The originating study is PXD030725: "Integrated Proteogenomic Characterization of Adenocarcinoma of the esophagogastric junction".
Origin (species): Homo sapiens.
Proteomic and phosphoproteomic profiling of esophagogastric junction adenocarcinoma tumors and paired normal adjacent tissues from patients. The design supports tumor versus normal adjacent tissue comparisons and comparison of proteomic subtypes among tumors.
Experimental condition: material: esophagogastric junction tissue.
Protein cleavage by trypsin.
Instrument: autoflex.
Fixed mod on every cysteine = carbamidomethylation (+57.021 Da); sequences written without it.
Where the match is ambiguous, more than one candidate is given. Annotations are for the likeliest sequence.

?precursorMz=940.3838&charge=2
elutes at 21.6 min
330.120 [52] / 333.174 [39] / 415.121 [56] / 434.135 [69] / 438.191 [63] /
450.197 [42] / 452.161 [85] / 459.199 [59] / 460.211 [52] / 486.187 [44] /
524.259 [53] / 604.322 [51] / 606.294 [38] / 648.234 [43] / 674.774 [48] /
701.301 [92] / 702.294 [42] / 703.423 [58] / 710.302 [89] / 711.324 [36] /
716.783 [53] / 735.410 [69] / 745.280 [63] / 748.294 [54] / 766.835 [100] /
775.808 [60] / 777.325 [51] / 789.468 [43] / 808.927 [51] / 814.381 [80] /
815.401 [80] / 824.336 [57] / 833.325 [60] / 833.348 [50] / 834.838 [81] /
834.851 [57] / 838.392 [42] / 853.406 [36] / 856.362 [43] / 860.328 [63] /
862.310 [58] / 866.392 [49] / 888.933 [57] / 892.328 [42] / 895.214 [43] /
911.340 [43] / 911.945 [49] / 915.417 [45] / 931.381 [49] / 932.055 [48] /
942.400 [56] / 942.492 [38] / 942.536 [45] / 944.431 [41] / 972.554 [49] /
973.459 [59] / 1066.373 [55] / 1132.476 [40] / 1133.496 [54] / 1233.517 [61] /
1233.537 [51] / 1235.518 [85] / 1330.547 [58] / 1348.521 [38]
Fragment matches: 333.17 -> y3 +ADK; 701.30 -> y6 +CHA; 814.38 -> y7 +I; 915.42 -> y8 +T; 1132.48 -> y10 +CG; 1233.54 -> y11 +T; 674.77 -> y12 2+ +D; 710.30 -> y13 2+ +A; 775.81 -> y14 2+ +M; 833.35 -> y15 2+ +D; 748.29 -> b7; 1066.37 -> b10 +CGT; 1330.55 -> y12-H2O; 824.34 -> y15-H2O 2+; 931.38 -> parent-H2O 2+
Best match: VDDMADTCGTICHAADK 99%
Molecular formula: C73H118N22O30S3
Monoisotopic mass: 1878.7546 Da
Measured neutral mass: 1878.753 Da
Specificity: one end was not made by the enzyme
Order not fixed by the main ion series: V1-D2, C8-G9, C12-A14, A15-K17